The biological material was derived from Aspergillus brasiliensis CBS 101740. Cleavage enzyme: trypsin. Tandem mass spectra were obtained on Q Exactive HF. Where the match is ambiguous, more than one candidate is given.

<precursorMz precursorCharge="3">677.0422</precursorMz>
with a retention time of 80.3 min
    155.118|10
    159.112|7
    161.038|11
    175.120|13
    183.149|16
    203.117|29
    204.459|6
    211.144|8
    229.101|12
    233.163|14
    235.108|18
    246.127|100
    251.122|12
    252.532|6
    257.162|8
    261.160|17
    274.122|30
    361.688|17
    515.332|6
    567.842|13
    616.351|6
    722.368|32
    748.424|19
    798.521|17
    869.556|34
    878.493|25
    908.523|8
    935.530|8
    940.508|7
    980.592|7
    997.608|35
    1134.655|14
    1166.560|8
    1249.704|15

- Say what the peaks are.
  175.120,y1
233.163,IF-CO internal
246.127,a2
257.162,y2-NH3
261.160,IF internal
274.122,b2
515.332,y4
567.842,y10 2+
616.351,y11-H2O 2+
748.424,y13 2+
798.521,y7
869.556,y8
878.493,y15 2+
980.592,y9-NH3
997.608,y9
1249.704,y11

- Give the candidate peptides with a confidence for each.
  C[+57.0215]IFLFVDHQAGLIQLVR, 0.99

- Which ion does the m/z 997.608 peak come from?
  The identity of the m/z 997.608 peak is y9: the last 9 residues (QAGLIQLVR), charge 1+.

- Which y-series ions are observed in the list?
  y1, y4, y7, y8, y9, y10, y11, y13 and y15.